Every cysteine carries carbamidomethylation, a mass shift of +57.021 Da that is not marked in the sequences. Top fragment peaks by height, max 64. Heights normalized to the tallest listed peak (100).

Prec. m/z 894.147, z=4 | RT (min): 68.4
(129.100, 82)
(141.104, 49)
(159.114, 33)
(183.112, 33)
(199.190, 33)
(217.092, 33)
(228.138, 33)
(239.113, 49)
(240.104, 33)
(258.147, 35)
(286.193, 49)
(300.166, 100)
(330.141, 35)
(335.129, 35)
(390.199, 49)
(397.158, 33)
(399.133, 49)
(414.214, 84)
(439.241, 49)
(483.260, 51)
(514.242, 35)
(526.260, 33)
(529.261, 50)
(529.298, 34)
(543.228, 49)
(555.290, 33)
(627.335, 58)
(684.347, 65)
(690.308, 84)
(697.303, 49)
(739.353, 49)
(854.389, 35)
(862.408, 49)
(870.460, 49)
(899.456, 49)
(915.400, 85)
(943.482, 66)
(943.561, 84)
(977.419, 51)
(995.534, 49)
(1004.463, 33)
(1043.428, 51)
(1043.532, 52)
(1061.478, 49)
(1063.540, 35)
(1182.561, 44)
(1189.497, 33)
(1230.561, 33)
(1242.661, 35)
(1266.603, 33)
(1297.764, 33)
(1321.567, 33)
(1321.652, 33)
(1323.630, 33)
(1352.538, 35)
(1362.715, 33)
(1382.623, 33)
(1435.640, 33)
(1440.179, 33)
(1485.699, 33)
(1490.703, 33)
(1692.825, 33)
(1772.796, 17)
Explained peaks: 390.199: y3 +DQK, 690.308: y5 +WN, 1321.567: y12, 300.166: b2 +LW, 414.214: b3 +N, 129.100: y1-H2O, 258.147: y2-NH3, 915.400: y8-NH3, 1043.428: y10-NH3, 1189.497: y11-H2O, 1004.463: b9-H2O
Possible peptides: {"LWNPGEPNNLESSEHCIQM[Oxidation]NFGAAGNWNDQK": "60%", "none of these": "40%"}
Neutral mass: 3572.559 Da

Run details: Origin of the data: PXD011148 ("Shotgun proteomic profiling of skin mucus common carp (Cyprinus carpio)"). Sample organism: Cyprinus carpio. The sample: material: skin mucus; treatment: Ichthyophthirius multifiliis exposure by cohabitation; time: 1 day post-exposure; group: exposed 1 day. Proteolytic enzyme: trypsin. Instrument of acquisition: TripleTOF 5600.